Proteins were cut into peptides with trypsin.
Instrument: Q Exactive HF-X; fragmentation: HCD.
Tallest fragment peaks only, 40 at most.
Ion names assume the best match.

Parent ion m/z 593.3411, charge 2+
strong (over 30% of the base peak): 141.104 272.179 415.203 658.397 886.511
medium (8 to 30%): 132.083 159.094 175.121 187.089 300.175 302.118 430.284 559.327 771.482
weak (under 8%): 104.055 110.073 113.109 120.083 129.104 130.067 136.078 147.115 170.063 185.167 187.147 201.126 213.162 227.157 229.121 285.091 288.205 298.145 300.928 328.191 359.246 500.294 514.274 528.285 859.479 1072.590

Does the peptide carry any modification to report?
No, none.

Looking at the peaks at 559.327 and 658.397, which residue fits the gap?
The gap is 99.070, which matches valine (V), residue mass 99.068.

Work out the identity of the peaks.
175.121 is y1, 288.205 is y2, 359.246 is y3, 430.284 is y4, 559.327 is y5, 658.397 is y6, 771.482 is y7, 886.511 is y8, 1072.590 is y9, 300.175 is b2, 415.203 is b3, 528.285 is b4, 272.179 is a2, 500.294 is a4, 185.167 is int IV-CO, 201.126 is int DI-CO, 213.162 is int IV, 229.121 is int DI, 302.118 is int WD, 328.191 is int DIV, 514.274 is int WDIV, 159.094 is Imm-W

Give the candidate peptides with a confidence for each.
LWDIVEAALR, 99%